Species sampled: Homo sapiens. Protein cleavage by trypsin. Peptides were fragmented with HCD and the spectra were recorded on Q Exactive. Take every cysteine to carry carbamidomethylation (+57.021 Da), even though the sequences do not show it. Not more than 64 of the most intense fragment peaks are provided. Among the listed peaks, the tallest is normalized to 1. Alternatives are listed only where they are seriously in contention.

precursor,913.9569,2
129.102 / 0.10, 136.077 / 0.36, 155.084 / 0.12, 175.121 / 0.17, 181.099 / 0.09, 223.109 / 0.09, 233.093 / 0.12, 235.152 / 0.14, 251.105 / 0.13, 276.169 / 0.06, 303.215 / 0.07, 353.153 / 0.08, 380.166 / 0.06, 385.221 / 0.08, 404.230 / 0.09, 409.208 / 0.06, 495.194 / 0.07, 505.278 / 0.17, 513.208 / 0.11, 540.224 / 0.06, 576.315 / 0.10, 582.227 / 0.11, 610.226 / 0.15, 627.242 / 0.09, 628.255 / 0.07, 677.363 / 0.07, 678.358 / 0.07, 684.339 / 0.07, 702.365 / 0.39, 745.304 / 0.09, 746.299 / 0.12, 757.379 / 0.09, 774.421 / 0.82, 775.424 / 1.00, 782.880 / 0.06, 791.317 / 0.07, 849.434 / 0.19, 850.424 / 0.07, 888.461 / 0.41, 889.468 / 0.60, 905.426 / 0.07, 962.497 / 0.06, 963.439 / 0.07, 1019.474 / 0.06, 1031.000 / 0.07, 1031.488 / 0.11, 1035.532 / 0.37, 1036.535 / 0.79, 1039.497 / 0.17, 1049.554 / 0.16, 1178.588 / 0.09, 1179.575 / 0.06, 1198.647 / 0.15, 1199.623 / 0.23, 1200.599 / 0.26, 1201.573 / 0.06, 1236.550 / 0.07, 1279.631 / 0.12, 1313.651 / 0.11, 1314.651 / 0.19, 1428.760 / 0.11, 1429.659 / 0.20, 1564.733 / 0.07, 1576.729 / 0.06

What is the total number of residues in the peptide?
Length: 16 residues.

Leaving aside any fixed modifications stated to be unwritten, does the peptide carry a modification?
No modifications to list.

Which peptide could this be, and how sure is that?
YVGPMTESLFPGYHTK
Est. probability: 0.99
Competing matches: none found

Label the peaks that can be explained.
{"y3": 385.22, "y6": 702.37, "y7": 849.43, "y8": 962.50, "y9": 1049.55, "y10": 1178.59, "y11": 1279.63, "y14": 1564.73, "y14++": 782.88, "y1-H2O": 129.10, "y6-H2O": 684.34, "precursor-NH3++": 905.43, "Y immonium": 136.08}

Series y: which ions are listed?
y3, y6, y7, y8, y9, y10, y11 and y14.